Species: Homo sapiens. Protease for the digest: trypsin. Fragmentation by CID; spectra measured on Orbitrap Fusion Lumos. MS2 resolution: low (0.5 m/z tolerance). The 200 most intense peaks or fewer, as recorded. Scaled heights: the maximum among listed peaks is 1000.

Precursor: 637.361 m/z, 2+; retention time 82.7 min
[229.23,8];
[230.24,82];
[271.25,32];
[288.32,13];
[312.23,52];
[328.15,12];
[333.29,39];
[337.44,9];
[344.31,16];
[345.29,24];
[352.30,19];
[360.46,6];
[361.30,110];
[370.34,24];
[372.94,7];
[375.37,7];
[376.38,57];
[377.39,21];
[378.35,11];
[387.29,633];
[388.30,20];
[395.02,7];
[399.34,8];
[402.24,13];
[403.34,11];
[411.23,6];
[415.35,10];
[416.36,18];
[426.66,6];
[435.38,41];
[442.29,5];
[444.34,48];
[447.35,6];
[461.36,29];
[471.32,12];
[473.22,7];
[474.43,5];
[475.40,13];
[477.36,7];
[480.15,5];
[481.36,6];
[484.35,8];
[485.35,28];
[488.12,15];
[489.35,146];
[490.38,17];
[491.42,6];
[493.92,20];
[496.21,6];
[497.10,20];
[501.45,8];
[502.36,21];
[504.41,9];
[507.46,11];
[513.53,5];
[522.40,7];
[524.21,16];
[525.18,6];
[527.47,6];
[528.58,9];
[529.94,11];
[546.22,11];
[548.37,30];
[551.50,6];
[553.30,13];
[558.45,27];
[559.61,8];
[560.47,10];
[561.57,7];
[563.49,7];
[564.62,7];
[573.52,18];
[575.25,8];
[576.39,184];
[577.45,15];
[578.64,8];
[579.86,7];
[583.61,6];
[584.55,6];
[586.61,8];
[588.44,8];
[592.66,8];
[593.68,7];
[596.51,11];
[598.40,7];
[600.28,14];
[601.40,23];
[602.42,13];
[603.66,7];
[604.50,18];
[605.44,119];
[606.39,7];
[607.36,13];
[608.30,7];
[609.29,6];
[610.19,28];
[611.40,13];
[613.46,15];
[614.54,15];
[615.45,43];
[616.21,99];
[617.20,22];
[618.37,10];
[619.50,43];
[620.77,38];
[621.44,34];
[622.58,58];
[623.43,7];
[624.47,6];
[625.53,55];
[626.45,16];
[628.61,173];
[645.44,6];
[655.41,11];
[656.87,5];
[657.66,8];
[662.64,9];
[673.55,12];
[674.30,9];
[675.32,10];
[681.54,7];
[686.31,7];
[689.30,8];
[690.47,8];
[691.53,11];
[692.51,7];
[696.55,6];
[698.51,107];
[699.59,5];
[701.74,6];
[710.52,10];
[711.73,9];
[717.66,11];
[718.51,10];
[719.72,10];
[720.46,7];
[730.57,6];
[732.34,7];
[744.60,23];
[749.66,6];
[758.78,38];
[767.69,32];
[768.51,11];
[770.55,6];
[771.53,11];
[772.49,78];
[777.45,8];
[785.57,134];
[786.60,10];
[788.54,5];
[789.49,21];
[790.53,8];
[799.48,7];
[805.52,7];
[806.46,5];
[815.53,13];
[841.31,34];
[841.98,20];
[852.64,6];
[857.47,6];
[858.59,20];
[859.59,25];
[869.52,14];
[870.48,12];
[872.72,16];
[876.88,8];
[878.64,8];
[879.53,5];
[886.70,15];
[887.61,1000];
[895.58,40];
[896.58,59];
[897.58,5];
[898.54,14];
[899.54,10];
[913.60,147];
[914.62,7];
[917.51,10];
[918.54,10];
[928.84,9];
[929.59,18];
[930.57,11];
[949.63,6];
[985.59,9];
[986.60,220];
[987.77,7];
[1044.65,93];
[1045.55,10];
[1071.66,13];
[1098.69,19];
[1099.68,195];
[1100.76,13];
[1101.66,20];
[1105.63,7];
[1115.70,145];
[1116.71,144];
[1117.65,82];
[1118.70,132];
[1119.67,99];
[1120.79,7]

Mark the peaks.
y3+ 387.29
y4+ 502.36
y5+ 601.40
y6+ 698.51
y7+ 785.57
y8+ 913.60
b1+ 361.30
b2+ 489.35
b3+ 576.39
b5+ 772.49
b6+ 887.61
b7+ 986.60
b8+ 1099.68
y2-NH3+ 271.25
y3-NH3+ 370.34
y4-NH3+ 485.35
y8-H2O+ 895.58
y8-NH3+ 896.58
b3-H2O+ 558.45
a1+ 333.29
a2+ 461.36
a3+ 548.37
a5+ 744.60
a6+ 859.59
p-H2O++ 628.61
y3+ M+1 388.30
b2+ M+1 490.38
b3-H2O+ M+1 559.61
b3+ M+1 577.45
y6+ M+1 699.59
y7+ M+1 786.60
y8-NH3+ M+1 897.58
y8+ M+1 914.62
b7+ M+1 987.77
b8+ M+1 1100.76

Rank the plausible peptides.
- [TMT6plex]-MQSPVDVIR (prob. 0.99)